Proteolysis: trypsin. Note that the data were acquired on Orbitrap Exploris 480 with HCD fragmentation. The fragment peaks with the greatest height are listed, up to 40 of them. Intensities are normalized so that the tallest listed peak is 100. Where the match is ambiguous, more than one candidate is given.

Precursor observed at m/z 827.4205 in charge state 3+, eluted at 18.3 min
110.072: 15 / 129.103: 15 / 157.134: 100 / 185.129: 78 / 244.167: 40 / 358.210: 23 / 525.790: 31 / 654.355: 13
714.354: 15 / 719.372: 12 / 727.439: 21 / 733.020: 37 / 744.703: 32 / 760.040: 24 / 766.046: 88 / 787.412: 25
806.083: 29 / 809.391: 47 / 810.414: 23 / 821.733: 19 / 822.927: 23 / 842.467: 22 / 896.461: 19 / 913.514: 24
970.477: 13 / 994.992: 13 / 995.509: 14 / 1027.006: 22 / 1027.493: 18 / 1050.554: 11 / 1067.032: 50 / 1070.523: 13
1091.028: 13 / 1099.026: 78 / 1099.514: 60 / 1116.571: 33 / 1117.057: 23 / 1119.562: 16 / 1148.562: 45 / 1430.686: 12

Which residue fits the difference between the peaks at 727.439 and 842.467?
The residue mass of aspartate (D) is 115.027, which matches the gap of 115.028.

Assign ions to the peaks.
110.072: imm. H; 129.103: y1-H2O+; 157.134: a2+; 185.129: b2+; 244.167: y2+; 358.210: y3+; 525.790: y10++; 654.355: y13++; 727.439: y7+; 733.020: y21+++; 766.046: y22+++; 787.412: y15++; 806.083: p-CH4SO+++; 821.733: p-NH3+++; 822.927: y16++; 842.467: y8+; 896.461: y17++; 913.514: y9+; 1027.006: y19++; 1067.032: y21-CH4SO++; 1070.523: y20++; 1099.026: y21++; 1116.571: y22-CH4SO++; 1148.562: y22++; 1430.686: b14+

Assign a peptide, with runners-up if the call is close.
AIVGSNM(+15.99)FAHESGIHADGALKNPK
Chance of being right: 99%